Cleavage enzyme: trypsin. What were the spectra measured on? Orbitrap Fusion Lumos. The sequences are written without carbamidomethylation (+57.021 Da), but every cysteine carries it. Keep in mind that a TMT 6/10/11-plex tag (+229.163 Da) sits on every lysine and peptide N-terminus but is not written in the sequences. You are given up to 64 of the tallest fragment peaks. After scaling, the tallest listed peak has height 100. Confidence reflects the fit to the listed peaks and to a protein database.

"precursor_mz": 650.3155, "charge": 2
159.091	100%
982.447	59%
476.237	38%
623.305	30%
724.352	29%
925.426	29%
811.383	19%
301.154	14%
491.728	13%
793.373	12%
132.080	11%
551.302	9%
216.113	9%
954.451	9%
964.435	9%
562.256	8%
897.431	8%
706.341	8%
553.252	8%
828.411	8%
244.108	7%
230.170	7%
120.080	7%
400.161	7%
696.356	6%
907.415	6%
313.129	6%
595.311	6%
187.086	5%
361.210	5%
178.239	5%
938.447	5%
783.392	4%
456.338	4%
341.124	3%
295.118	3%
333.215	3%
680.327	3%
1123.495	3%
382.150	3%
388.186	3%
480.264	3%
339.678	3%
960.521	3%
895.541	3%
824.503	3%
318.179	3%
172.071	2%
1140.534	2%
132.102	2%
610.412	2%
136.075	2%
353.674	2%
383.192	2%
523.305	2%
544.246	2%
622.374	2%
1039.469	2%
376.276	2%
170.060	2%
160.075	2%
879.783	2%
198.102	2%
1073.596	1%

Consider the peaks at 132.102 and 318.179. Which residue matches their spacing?
Taking the difference yields 186.077, in agreement with tryptophan (W), residue mass 186.079.

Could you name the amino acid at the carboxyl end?
L/I = leucine or isoleucine.

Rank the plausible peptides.
MDFTSNGWL, probability 99%

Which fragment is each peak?
159.091 [imm W] | 982.447 [b7] | 476.237 [b2] | 623.305 [b3] | 724.352 [b4] | 925.426 [b6] | 811.383 [b5] | 793.373 [b5-18] | 216.113 [int GW-28] | 954.451 [a7] | 964.435 [b7-18] | 897.431 [a6] | 706.341 [b4-18] | 244.108 [int GW] | 230.170 [intact tag] | 120.080 [imm F] | 696.356 [a4] | 907.415 [b6-18] | 595.311 [a3] | 361.210 [b1] | 783.392 [a5] | 333.215 [a1] | 318.179 [y2] | 172.071 [int NG] | 132.102 [y1]